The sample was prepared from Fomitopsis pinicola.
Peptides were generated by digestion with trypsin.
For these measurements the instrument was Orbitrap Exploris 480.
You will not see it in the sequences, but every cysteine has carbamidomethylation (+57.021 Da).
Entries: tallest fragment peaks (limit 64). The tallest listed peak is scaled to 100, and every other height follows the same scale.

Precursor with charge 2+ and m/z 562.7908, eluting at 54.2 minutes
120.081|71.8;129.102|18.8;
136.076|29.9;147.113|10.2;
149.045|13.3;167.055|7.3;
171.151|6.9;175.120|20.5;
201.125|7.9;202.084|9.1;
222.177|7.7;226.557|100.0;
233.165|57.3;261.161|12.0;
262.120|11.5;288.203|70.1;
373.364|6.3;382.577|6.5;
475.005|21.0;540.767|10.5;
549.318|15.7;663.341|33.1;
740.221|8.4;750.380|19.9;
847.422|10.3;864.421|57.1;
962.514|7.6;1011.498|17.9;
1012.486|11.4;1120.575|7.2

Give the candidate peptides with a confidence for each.
IFNSPYDIR (0.99)

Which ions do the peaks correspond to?
120.081 is Imm-F, 136.076 is Imm-Y, 175.120 is y1, 202.084 is internal NS, 233.165 is a2, 261.161 is b2, 262.120 is internal FN, 288.203 is y2, 663.341 is y5, 750.380 is y6, 864.421 is y7, 1011.498 is y8